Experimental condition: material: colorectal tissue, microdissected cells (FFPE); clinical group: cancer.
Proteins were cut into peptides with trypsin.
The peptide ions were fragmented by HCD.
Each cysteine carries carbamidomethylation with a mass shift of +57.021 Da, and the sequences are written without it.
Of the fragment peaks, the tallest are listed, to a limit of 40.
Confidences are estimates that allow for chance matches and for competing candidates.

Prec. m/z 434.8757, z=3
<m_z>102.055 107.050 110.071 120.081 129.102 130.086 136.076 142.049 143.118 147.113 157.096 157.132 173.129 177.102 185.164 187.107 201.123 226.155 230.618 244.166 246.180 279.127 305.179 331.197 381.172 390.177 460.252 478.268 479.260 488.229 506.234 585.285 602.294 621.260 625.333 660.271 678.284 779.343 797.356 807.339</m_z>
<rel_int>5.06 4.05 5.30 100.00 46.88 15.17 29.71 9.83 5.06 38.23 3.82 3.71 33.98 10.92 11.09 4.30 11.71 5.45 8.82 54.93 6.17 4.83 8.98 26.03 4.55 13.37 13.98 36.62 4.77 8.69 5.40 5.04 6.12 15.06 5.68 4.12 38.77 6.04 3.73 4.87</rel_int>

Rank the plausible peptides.
ERGYDGFFSPK, probability 99%

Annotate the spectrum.
y1 = 147.113, y2 = 244.166, y3 = 331.197, y4 = 478.268, y5 = 625.333, b4 = 506.234, b5 = 621.260, b6 = 678.284, y1-H2O = 129.102, y1-NH3 = 130.086, y2-H2O = 226.155, y3-H2O^2+ = 157.096, y4-H2O = 460.252, b4-H2O = 488.229, b6-H2O = 660.271, b7-H2O = 807.339, a1 = 102.055, F immonium = 120.081, Y immonium = 136.076